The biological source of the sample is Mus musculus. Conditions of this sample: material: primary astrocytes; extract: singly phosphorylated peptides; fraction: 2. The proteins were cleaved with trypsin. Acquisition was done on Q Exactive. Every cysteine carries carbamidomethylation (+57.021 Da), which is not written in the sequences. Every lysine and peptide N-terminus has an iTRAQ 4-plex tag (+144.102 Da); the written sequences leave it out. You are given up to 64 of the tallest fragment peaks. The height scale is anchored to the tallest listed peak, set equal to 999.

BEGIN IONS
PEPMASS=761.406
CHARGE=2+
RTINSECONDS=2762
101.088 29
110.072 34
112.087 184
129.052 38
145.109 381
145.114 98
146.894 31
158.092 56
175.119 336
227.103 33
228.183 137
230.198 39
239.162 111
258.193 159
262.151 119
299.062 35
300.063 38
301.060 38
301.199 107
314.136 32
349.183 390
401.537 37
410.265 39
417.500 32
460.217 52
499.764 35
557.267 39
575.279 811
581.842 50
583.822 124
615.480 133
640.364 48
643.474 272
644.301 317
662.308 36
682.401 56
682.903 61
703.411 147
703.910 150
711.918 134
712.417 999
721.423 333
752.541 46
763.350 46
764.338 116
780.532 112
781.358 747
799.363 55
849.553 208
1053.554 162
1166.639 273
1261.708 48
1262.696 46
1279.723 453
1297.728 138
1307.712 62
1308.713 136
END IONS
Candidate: ILKHS(ph)PESSR, near certain
Modified residues: phosphorylation on S5; Calculated mass: 1520.7956 Da; Share of listed intensity explained: 68%; Cleavages seen: 7 of 9; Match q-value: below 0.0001; Organism: Mus musculus
Matched peaks:
175.119	y1
262.151	y2
349.183	y3
575.279	y5
258.193	b1
643.474	b3
780.532	b4
158.092	y1-NH3
460.217	y4-H2O
557.267	y5-H2O
644.301	y6-H3PO4
781.358	y7-H3PO4
1053.554	y8-H3PO4
1166.639	y9-H3PO4
583.822	y9-H3PO4^2+
849.553	b5-H3PO4
581.842	b8-H3PO4^2+
230.198	a1
615.480	a3
752.541	a4
712.417	prec-H3PO4^2+
227.103	internal PE
314.136	internal PES
410.265	internal KH
110.072	Imm-H
112.087	Imm-R-NH3
145.109	whole tag